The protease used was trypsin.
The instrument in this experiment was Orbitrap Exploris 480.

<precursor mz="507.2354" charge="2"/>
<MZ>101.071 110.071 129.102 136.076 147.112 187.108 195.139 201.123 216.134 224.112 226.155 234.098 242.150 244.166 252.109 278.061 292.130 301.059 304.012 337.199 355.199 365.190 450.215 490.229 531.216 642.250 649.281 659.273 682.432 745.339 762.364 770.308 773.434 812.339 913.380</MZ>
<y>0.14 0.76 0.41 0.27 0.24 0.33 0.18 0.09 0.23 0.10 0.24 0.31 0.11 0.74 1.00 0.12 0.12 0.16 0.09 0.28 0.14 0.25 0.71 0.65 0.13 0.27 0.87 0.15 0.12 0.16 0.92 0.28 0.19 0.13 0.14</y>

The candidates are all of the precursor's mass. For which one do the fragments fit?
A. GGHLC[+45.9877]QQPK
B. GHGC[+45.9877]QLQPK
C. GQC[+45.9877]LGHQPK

Candidate A: GGHLC[+45.9877]QQPK.

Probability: 99%
Ion assignments:
b3 252.11
y6 762.36
y5 649.28
Imm-H 110.07
y2 244.17
y7++ 450.22
y1-H2O 129.10
b3-H2O 234.10
a4 337.20
b7 770.31
b6 642.25
b4 365.19
y1 147.11
y2-H2O 226.16
y6-NH3 745.34
Imm-Q 101.07
y3-NH3 355.20
internal-C[+45.9877]Q 278.06
a3 224.11